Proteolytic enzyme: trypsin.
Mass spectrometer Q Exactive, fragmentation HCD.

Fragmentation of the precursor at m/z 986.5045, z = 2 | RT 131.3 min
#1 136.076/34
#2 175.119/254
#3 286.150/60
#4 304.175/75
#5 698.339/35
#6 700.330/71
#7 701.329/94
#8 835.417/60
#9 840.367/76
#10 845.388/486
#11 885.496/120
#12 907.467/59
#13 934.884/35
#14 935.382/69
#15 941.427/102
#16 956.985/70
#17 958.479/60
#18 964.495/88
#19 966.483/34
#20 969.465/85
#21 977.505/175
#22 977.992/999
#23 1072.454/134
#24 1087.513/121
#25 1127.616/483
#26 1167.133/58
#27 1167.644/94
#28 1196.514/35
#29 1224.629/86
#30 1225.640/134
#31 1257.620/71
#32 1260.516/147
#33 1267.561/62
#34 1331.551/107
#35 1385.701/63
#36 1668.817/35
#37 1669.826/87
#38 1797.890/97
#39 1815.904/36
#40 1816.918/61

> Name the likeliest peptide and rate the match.
RFPSQNDLEAVQGNIQR
Chance of being right: 99%
Close rivals: none found

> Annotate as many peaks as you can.
175.119: y1
286.150: y2-NH3
304.175: b2
835.417: b15++
845.388: b7
885.496: y8
958.479: b8
977.505: precursor-H2O++
977.992: precursor-NH3++
1087.513: b9
1127.616: y10
1224.629: y11-H2O
1257.620: b11
1668.817: y15
1669.826: b15
1797.890: b16
1815.904: y16
1816.918: y16 iso1

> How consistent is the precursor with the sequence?
m/z calculated: 986.5034. Resulting error: +1.1 ppm.

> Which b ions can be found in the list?
b2, b7, b8, b9, b11, b15 and b16.

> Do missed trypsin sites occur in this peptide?
Missed cleavage count: 1; located after R1.

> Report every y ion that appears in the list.
y1, y8, y10, y15 and y16.